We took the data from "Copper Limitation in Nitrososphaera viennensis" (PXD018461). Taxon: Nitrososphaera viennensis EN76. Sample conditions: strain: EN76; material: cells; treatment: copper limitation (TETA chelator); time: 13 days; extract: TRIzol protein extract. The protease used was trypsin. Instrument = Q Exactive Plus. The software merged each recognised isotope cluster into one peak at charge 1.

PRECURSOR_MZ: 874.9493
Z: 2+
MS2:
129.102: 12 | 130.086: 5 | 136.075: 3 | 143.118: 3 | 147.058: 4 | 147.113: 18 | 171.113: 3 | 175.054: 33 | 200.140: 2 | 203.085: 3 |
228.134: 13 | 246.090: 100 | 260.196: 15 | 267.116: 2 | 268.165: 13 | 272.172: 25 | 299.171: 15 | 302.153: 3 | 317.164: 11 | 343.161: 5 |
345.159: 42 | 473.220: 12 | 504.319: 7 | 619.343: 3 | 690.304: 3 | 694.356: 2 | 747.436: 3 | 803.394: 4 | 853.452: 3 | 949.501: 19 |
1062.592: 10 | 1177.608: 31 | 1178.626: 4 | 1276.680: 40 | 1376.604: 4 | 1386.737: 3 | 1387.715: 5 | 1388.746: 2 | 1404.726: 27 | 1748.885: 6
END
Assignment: (+43.01)-MAVQVDISDKDMLLK, fairly confident
Elemental formula: C74H129N19O25S2 | Matched intensity: 87% | Cleavages seen: 13 of 14 | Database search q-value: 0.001 | Protein: Archaeal thermosome (ths5, A0A060HJE7) | Taxon: Nitrososphaera viennensis
Annotated peaks:
b2: 246.09
b3: 345.16
y11: 1276.68
b1: 175.05
y10: 1177.61
y12: 1404.73
y8: 949.50
y1: 147.11
AVQ internal: 299.17
y2: 260.20
VQ internal: 228.13
y1-H2O: 129.10
b4: 473.22
a3: 317.16
y9: 1062.59
y4: 504.32
precursor: 1748.89
QVD internal: 343.16
y12-NH3: 1387.72
y1-NH3: 130.09
a1: 147.06
b12: 1376.60
y6: 747.44
y5: 619.34
AV internal: 171.11
AV-CO internal: 143.12
y12-H2O: 1386.74
y12-NH3 2+: 694.36
VQ-CO internal: 200.14